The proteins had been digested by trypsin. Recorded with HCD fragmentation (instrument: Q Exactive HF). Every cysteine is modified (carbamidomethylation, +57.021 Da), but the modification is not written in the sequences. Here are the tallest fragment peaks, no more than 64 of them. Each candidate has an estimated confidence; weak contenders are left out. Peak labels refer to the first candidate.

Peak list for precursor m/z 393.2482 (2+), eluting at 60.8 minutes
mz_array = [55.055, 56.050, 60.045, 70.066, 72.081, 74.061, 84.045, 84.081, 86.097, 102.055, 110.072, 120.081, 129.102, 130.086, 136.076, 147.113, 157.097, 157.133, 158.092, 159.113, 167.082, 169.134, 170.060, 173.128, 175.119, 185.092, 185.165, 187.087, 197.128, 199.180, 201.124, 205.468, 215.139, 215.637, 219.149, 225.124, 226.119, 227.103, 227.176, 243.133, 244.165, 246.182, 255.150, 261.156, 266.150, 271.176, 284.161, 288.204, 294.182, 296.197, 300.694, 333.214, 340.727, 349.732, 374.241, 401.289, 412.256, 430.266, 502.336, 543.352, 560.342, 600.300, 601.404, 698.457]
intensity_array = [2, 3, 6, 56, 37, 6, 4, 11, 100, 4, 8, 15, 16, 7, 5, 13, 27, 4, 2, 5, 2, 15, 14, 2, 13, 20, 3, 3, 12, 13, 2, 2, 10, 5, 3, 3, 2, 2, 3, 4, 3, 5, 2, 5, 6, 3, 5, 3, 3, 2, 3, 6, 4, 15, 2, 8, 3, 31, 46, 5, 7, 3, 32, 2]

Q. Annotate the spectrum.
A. y1 at 175.119 | y2 at 288.204 | y3 at 401.289 | y4 at 502.336 | y5 at 601.404 | y6 at 698.457 | y6^2 at 349.732 | b2 at 185.092 | b3 at 284.161 | y1-NH3 at 158.092 | y2-NH3 at 271.176 | y6-H2O^2 at 340.727 | b2-H2O at 167.082 | b3-H2O at 266.150 | a1 at 60.045 | a2 at 157.097 | internal PV-CO at 169.134 | internal VT-CO at 173.128 | internal PV at 197.128 | internal LL-CO at 199.180 | internal VT at 201.124 | internal TL at 215.139 | internal LL at 227.176 | P immonium at 70.066 | V immonium at 72.081 | T immonium at 74.061 | L/I immonium at 86.097

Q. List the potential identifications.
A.
1) SPVTLLR (confidence 0.99)

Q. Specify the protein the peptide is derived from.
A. Transportin-3 (TNPO3, Q9Y5L0), residues 763 to 769.

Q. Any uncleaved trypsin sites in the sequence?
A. Zero missed sites.

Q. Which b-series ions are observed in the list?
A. b2 and b3.